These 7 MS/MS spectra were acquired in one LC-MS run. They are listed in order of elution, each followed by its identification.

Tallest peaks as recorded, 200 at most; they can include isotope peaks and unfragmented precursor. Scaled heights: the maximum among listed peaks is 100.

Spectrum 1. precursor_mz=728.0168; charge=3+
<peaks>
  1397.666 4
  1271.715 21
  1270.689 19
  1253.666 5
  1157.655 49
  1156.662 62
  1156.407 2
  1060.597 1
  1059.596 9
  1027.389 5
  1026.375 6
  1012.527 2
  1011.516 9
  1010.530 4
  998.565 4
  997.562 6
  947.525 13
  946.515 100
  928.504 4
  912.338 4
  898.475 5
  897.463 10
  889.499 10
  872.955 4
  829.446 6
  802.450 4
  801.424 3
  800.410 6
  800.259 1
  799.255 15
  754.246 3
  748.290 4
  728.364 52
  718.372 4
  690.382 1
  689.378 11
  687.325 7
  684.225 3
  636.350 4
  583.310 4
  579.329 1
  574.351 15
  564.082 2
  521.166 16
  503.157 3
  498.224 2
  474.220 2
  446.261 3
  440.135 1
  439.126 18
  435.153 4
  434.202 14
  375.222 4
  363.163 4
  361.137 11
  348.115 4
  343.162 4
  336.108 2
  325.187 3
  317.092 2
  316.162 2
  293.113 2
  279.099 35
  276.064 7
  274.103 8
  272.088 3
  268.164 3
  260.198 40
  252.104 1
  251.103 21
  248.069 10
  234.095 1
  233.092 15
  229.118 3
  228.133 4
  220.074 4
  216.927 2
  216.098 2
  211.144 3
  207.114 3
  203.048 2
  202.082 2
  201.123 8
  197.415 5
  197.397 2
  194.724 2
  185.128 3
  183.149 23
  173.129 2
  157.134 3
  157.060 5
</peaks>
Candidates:
1. YDC(+57.02)SSADINPIGSIDKADLK, secure
Modifications: carbamidomethylation on C3
Matched intensity: 66%
Species: Sordaria macrospora
Order not shown by the fragments: Y1-D2, S4-A6, L19-K20
Ions assigned:
173.129: internal SI-CO
183.149: internal PI-CO
201.123: internal SI
211.144: internal PI
220.074: internal C(+57.02)S-CO
228.133: internal IN
229.118: internal DI
248.069: internal C(+57.02)S
251.103: a2
252.104: a2 isotope
260.198: y2
268.164: internal PIG
274.103: internal SAD
276.064: internal DC(+57.02)
279.099: b2
325.187: internal INP
343.162: internal DIN
361.137: internal SSAD
375.222: y3
439.126: b3
446.261: y4
574.351: y5
684.225: b6
689.378: y6
690.382: y6 isotope
799.255: b7
800.259: b7 isotope
802.450: y7
889.499: y8
912.338: b8
928.504: y9-H2O
946.515: y9
947.525: y9 isotope
1026.375: b9
1059.596: y10
1060.597: y10 isotope
1156.662: y11
1157.655: y11 isotope
1253.666: y12-NH3
1270.689: y12

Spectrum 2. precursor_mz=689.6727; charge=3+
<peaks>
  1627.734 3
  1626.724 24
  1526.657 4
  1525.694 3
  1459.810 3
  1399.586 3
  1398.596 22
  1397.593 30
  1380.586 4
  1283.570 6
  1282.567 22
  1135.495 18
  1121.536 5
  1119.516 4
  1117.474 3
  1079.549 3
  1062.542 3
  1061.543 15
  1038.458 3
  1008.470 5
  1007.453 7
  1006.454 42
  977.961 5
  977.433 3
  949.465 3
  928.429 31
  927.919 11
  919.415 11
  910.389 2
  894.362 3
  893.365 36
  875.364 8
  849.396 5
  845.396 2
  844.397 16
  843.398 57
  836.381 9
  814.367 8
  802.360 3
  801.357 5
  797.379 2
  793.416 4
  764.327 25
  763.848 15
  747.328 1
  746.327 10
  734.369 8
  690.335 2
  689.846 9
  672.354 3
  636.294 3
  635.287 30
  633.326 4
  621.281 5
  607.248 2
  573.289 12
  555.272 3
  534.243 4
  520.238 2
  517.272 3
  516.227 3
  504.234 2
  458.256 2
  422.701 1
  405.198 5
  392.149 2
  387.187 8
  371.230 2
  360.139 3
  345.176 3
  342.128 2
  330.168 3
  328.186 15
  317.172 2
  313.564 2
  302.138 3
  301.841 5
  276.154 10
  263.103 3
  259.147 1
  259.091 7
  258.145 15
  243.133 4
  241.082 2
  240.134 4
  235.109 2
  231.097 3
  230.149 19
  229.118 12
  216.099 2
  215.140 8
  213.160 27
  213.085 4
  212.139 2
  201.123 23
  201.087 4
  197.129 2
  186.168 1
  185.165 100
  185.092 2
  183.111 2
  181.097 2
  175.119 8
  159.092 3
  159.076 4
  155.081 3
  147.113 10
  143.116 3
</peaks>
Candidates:
1. LVDITKDFELEETEEEK, secure
Modifications: none
Matched intensity: 67%
Species: Sordaria macrospora
Order not shown by the fragments: L1-V2
Ions assigned:
147.113: y1
185.165: a2
186.168: a2 isotope
197.129: internal IT-H2O
201.123: internal DI-CO
212.139: internal TK-H2O
213.085: internal ET-H2O
213.160: b2
215.140: internal IT
229.118: internal DI
230.149: internal TK
231.097: internal ET
235.109: internal DF-CO
241.082: internal EE-H2O
243.133: internal EL
258.145: y2-H2O
259.091: internal EE
259.147: y2-H2O isotope
263.103: internal DF
276.154: y2
328.186: b3
342.128: internal EET-H2O
345.176: internal TKD
360.139: internal EET
387.187: y3-H2O
405.198: y3
458.256: internal DITK
516.227: y4-H2O
520.238: internal KDFE
534.243: y4
635.287: y5
636.294: y5 isotope
746.327: y6-H2O
747.328: y6-H2O isotope
764.327: y6
875.364: y7-H2O
893.365: y7
894.362: y7 isotope
919.415: y15-NH3(2+)
927.919: y15(2+)
1006.454: y8
1007.453: y8 isotope
1061.543: b9
1062.542: b9 isotope
1117.474: y9-H2O
1135.495: y9
1282.567: y10
1283.570: y10 isotope
1397.593: y11
1398.596: y11 isotope
1525.694: y12
1626.724: y13
1627.734: y13 isotope

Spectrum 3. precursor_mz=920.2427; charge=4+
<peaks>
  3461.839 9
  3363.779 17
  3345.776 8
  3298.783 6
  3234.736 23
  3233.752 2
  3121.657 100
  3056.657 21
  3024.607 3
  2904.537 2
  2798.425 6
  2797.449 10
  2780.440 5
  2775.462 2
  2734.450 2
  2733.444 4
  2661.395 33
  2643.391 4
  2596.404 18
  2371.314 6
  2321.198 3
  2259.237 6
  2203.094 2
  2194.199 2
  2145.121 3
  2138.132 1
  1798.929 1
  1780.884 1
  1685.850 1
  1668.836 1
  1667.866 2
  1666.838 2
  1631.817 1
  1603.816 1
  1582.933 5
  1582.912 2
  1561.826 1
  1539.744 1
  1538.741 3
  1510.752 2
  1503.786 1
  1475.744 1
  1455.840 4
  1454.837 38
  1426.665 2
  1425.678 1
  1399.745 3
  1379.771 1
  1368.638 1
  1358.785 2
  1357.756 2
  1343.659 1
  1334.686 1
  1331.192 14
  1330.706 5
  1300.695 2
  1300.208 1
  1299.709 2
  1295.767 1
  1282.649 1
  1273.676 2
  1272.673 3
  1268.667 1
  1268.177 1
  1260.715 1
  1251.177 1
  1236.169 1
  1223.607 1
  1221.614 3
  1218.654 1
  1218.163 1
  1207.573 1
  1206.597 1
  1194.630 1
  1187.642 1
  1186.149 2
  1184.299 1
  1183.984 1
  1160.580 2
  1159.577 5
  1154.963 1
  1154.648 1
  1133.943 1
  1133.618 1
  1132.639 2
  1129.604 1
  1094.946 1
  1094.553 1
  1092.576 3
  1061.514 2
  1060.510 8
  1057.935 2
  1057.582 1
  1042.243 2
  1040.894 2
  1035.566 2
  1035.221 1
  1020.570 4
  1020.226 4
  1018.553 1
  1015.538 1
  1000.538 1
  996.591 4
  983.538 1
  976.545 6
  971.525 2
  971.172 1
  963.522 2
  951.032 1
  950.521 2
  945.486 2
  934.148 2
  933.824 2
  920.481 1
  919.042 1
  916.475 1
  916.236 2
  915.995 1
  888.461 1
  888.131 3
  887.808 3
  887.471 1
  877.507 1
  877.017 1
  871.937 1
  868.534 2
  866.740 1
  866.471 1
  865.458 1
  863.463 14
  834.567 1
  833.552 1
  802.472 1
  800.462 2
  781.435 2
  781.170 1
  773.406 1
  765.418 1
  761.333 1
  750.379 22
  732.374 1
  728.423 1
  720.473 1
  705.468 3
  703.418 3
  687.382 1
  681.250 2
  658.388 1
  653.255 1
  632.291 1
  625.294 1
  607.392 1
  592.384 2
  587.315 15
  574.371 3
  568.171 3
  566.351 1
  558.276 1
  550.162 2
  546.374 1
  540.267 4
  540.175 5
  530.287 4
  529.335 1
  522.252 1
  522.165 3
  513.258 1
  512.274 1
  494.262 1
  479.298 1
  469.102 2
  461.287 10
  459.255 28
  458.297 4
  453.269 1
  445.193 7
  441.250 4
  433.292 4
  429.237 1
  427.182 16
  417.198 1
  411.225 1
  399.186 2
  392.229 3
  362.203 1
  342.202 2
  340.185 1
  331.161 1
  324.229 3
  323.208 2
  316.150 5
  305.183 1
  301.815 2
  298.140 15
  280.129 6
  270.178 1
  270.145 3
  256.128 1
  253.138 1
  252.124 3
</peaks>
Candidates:
1. ESVELPLLHPELYEEM(+15.99)GIKPPKGVILYGAPGTGK, secure
Modifications: oxidation on M16
Matched intensity: 40%
Species: Sordaria macrospora
Order not shown by the fragments: E1-S2, P6-L8, P10-M16, G17-I18, P21-K22, G23-V24, T32-K34
Ions assigned:
256.128: internal PGT
298.140: b3-H2O
305.183: y3
316.150: b3
323.208: internal KPP
324.229: internal LPL
340.185: internal ELP
342.202: internal VEL
362.203: y4
417.198: a4
427.182: b4-H2O
429.237: internal SVEL
441.250: y5-H2O
445.193: b4
453.269: y14(3+)
459.255: y5
461.287: internal PLLH
479.298: internal PPKGV
530.287: y6
540.267: b5-H2O
558.276: b5
587.315: y7
592.384: internal PPKGVI
632.291: internal PELYE
687.382: internal PLLHPE
732.374: y8-H2O
750.379: y8
761.333: internal PELYEE
863.463: y9
877.017: y18(2+)
887.471: y25(3+)
915.995: parent-NH3(4+)
976.545: y10
1000.538: b9-H2O
1018.553: b9
1040.894: y29(3+)
1132.639: y12
1330.706: y25(2+)
1399.745: b25-NH3(2+)
1454.837: y15
1455.840: y15 isotope
1582.933: y16
1631.817: b14-H2O
2321.198: b20
2596.404: y25-CH4SO
2643.391: y25-NH3
2733.444: y26-CH4SO
2734.450: y26-CH4SO isotope
2780.440: y26-NH3
2797.449: y26
3233.752: y30
3345.776: y31-NH3
3461.839: y32

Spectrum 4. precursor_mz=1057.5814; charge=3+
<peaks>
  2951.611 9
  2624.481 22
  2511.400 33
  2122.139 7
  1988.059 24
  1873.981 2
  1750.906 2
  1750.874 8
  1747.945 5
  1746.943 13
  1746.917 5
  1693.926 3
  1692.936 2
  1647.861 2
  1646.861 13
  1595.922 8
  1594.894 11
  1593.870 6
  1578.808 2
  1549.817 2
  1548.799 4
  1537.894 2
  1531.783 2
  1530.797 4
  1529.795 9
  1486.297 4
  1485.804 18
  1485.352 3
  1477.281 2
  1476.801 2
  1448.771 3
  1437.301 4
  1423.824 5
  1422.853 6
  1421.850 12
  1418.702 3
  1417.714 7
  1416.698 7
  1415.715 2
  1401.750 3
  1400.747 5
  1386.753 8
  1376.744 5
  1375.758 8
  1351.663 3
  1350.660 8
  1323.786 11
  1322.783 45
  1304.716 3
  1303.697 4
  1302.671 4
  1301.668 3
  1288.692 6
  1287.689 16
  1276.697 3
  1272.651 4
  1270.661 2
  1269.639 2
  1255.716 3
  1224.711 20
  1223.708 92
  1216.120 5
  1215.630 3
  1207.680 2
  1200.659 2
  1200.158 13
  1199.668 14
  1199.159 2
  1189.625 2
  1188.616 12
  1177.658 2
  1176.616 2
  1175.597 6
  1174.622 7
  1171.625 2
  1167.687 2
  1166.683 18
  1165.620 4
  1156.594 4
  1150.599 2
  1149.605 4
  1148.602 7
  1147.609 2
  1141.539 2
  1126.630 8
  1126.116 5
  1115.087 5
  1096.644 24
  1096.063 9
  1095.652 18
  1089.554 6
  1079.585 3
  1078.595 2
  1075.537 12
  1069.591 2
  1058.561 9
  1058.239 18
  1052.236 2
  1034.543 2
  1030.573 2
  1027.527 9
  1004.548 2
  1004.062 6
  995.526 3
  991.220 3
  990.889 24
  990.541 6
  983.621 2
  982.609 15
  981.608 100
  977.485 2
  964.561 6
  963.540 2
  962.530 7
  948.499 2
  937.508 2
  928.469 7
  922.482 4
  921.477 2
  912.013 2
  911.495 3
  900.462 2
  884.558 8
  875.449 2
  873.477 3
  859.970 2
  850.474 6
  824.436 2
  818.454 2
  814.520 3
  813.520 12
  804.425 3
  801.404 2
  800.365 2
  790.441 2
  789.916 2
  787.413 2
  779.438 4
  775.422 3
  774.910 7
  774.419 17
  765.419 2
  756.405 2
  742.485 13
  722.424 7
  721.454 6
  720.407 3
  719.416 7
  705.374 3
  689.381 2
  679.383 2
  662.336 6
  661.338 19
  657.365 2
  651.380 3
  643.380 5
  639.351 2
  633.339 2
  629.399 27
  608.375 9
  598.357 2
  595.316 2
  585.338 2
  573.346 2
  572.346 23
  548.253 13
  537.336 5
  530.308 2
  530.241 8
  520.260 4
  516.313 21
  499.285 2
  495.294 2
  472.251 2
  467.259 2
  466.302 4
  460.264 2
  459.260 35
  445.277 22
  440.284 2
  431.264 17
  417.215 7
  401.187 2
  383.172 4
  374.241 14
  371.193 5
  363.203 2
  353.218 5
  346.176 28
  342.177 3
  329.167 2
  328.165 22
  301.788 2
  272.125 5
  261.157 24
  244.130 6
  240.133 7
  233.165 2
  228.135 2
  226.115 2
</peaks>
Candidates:
1. AMPTFIIFKDGEKVGDVVGANPAAILAALNK, secure
Modifications: none
Matched intensity: 52%
Species: Sordaria macrospora
Order not shown by the fragments: A1-T4, G11-E12, G15-D16, N30-K31
Ions assigned:
228.135: internal LN
240.133: internal PAA
244.130: y2-NH3
261.157: y2
272.125: internal VGD
328.165: internal PTF-H2O
329.167: internal PTF-H2O isotope
342.177: internal VGAN
346.176: internal PTF
353.218: internal PAAI
371.193: internal VGDV
374.241: y3
383.172: b4-H2O
401.187: b4
445.277: y4
459.260: internal PTFI
460.264: internal PTFI isotope
466.302: internal PAAIL
499.285: y5-NH3
516.313: y5
520.260: a5
530.241: b5-H2O
537.336: internal PAAILA
548.253: b5
572.346: internal PTFII
573.346: internal PTFII isotope
629.399: y6
633.339: a6
661.338: b6
662.336: b6 isotope
719.416: internal PTFIIF
742.485: y7
756.405: b7-H2O
774.419: b7
775.422: b7 isotope
813.520: y8
814.520: y8 isotope
875.449: b16(2+)
884.558: y9
921.477: b8
981.608: y10
982.609: y10 isotope
983.621: y10 2nd isotope
1004.062: y21(2+)
1095.652: y11
1166.683: y12
1167.687: y12 isotope
1199.159: y24(2+)
1223.708: y13
1224.711: y13 isotope
1255.716: y25(2+)
1322.783: y14
1323.786: y14 isotope
1350.660: b12
1351.663: b12 isotope
1421.850: y15
1422.853: y15 isotope
1593.870: y17
1692.936: y18
1693.926: y18 isotope
2122.139: y22
2951.611: y29-NH3

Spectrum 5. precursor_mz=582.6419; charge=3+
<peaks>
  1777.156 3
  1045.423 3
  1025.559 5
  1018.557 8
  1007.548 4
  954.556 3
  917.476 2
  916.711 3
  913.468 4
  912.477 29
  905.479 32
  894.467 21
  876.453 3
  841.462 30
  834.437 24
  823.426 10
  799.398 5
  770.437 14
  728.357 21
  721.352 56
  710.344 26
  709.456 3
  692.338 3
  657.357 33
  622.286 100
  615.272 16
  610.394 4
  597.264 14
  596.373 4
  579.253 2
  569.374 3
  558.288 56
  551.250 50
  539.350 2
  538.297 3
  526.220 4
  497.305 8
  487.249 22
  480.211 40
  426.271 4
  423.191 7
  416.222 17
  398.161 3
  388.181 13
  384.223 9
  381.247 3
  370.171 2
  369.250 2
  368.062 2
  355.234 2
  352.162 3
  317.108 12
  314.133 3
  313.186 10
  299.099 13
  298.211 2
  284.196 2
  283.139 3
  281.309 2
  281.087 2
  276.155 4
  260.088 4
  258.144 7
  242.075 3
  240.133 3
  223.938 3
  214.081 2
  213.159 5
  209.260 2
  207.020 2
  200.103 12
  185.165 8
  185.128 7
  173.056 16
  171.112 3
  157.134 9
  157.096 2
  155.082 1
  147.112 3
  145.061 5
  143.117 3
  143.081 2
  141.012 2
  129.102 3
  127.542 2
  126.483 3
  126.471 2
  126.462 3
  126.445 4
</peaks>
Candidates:
1. DGSGVGAALIALVAAGM(+15.99)EK, secure
Modifications: oxidation on M17
Matched intensity: 81%
Species: Sordaria macrospora
Order not shown by the fragments: D1-G2, V5-A8
Ions assigned:
129.102: y1-H2O
143.081: internal AA
143.117: internal VA-CO
145.061: a2
147.112: y1
157.096: internal GV
157.134: internal AL-CO
171.112: internal VA
173.056: b2
185.128: internal AL
185.165: internal LV-CO
200.103: internal GAA
213.159: internal LV
242.075: b3-H2O
258.144: y2-H2O
260.088: b3
276.155: y2
284.196: internal ALV
298.211: internal ALI
299.099: b4-H2O
313.186: internal GAAL
317.108: b4
355.234: internal ALVA
369.250: internal AALI
423.191: y3
480.211: y4
487.249: y5-CH4SO
526.220: b7-H2O
551.250: y5
558.288: y6-CH4SO
597.264: b8-H2O
615.272: b8
622.286: y6
657.357: y14-NH3(2+)
710.344: b9-H2O
721.352: y7
728.357: b9
770.437: y8-CH4SO
823.426: b10-H2O
834.437: y8
894.467: b11-H2O
905.479: y9
912.477: b11
954.556: y10-CH4SO
1007.548: b12-H2O
1018.557: y10
1025.559: b12

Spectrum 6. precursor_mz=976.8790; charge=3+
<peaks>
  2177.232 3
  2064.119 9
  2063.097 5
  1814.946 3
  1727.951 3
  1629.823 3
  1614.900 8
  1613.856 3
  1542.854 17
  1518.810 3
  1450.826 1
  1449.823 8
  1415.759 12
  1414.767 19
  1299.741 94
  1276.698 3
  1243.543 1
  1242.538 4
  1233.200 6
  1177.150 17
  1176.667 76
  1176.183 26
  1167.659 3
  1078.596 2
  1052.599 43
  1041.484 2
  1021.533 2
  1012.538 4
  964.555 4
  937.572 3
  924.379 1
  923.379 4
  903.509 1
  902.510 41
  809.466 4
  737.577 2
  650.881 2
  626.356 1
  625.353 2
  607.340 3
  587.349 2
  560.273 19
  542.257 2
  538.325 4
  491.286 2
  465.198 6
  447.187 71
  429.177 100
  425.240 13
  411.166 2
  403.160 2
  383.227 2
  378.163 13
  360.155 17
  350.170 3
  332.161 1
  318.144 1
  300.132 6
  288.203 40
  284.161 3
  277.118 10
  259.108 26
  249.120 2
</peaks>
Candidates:
1. (+42.01)-SFTSIPVLDLSLAKDPATKPAFLADLR, probable
Modifications: acetylation on the N-terminus
Matched intensity: 52%
Species: Sordaria macrospora
Order not shown by the fragments: S1-F2, I5-A13, P16-K19, P20-F22, L23-D25, L26-R27
Ions assigned:
249.120: a2
259.108: b2-H2O
277.118: b2
288.203: y2
350.170: a3
360.155: b3-H2O
378.163: b3
425.240: internal PVLD
447.187: b4-H2O
465.198: b4
538.325: internal PVLDL
560.273: b5-H2O
587.349: y5
625.353: internal PVLDLS
626.356: internal PVLDLS isotope
902.510: y8
903.509: y8 isotope
1167.659: y22-NH3(2+)
1299.741: y12
1414.767: y13
1415.759: y13 isotope
1542.854: y14

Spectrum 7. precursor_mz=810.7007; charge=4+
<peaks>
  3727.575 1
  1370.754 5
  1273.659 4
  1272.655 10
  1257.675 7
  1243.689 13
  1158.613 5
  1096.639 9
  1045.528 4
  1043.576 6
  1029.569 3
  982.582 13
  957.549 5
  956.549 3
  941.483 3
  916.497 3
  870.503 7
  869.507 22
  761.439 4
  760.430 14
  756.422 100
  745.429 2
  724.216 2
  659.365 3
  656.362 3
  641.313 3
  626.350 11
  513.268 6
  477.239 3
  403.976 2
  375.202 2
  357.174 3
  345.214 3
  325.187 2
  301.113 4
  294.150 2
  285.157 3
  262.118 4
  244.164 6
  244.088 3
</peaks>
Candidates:
1. VLDGQLPVNHAILGNLQDVFNLLPNLSTPK, probable
Modifications: none
Matched intensity: 71%
Species: Sordaria macrospora
Order not shown by the fragments: V1-Q5, P7-I12, G14-V19, N25-S27, P29-K30
Ions assigned:
244.164: y2
262.118: internal FN
301.113: internal DGQ
325.187: internal LPN
345.214: y3
357.174: internal LQD
375.202: internal FNL
513.268: b5
626.350: b6
659.365: y6
756.422: y7
869.507: y8
870.503: y8 isotope
982.582: y9
1096.639: y10
1243.689: y11
1257.675: b12
1370.754: b13

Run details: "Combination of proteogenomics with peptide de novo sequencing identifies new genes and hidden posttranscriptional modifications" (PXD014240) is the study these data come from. The sample analysed here came from Sordaria macrospora. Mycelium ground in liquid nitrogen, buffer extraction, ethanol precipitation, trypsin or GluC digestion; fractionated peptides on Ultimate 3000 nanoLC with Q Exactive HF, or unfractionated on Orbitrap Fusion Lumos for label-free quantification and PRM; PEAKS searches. The protein sample was treated with trypsin for digestion.